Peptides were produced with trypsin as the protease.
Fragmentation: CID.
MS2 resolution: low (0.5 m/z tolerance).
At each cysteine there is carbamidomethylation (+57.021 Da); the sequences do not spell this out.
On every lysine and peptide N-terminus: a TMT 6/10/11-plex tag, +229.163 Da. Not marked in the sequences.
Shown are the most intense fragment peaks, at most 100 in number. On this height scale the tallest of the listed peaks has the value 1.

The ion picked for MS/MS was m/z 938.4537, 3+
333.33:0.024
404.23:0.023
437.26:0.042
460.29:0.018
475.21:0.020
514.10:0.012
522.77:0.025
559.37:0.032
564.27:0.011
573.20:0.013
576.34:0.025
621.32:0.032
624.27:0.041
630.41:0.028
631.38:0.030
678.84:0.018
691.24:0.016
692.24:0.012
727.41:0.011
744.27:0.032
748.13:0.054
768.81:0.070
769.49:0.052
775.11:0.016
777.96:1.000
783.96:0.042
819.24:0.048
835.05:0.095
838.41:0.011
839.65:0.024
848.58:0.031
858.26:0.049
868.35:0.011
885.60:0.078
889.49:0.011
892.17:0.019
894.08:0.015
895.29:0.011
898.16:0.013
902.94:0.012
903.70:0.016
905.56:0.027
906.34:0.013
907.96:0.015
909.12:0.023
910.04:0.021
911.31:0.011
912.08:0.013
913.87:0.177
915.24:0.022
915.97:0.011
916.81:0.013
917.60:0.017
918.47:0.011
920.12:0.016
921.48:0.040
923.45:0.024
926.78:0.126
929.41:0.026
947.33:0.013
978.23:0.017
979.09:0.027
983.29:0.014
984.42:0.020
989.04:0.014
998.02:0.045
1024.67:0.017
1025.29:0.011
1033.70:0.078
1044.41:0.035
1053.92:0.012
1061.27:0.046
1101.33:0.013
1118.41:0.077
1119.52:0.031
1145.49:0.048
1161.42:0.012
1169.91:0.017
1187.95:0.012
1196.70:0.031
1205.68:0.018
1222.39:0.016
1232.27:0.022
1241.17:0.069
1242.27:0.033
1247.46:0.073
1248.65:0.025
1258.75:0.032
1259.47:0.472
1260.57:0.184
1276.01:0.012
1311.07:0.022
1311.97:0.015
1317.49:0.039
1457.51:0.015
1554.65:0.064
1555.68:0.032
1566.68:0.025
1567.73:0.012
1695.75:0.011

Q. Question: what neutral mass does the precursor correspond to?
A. Taking the proton mass 1.00728 off the m/z and then multiplying by 3 gives 2812.339 Da.

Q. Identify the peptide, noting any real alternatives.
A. SEGQLNGETNPPIEGNQAGDTAASAR, probability 99%

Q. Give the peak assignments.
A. 777.96: y16++ | 1259.47: b10 | 1260.57: b10 iso1 | 835.05: y17++ | 1118.41: y12 | 1247.46: y13 | 768.81: y16-H2O++ | 1241.17: b23++ | 1554.65: y16 | 748.13: y8 | 858.26: b6 | 1145.49: b9 | 819.24: y9 | 1061.27: y11 | 998.02: b17++ | 783.96: b13++ | 624.27: y13++ | 1044.41: b8 | 1555.68: y16 iso1 | 744.27: b5 | 929.41: y10-H2O | 1248.65: y13 iso1 | 1566.68: b13 | 404.23: y4 | 1311.07: b25-H2O++ | 915.24: b7 | 1567.73: b13 iso1 | 1695.75: b14

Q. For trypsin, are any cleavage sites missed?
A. Zero.

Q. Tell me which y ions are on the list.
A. y4, y8, y9, y11, y12, y13, y16 and y17.

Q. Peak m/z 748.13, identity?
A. m/z 748.13 represents y8, namely the last 8 residues (GDTAASAR), charge 1+.